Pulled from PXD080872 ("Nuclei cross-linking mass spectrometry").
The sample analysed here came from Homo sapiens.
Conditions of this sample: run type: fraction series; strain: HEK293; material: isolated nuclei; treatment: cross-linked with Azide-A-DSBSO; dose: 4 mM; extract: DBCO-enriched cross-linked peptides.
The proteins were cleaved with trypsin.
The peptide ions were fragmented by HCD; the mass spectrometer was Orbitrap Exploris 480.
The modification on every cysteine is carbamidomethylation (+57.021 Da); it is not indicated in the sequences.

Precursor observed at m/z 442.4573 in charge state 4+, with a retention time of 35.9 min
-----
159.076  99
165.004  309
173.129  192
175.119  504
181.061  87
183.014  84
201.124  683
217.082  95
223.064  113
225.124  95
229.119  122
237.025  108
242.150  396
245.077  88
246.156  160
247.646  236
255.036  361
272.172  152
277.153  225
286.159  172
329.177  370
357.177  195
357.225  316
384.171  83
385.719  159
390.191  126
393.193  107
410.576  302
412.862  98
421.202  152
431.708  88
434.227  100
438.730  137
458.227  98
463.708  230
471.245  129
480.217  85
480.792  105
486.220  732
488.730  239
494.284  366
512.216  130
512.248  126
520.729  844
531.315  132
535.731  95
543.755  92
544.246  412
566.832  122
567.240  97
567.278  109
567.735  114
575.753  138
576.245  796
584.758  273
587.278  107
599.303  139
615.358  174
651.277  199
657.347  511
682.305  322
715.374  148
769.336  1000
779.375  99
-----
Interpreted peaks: 175.119 is y1, 225.124 is b2-NH3, 242.150 is b2, 246.156 is y2, 357.177 is b3, 390.191 is y6++, 393.193 is y3, 431.708 is y7-CH4SO++, 458.227 is a4, 463.708 is y7++, 486.220 is b4, 488.730 is y8-CH4SO++, 512.216 is y8-NH3++, 520.729 is y8++, 575.753 is y9-H2O++, 576.245 is y9-NH3++, 584.758 is y9++, 587.278 is y5-CH4SO, 599.303 is b5, 651.277 is y5, 715.374 is y6-CH4SO, 779.375 is y6
Matches:
- LQDEIQNM(ox)KEEM(ox)AR (99%)
Molecular formula: C70H119N21O28S2
Mass error: +1.5 ppm
Matched intensity: 40%
Cleavages seen: 11 of 13
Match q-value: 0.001
Protein match: Vimentin (VIM, P08670)
Organism: Homo sapiens
Order not fixed by the main ion series: L1-Q2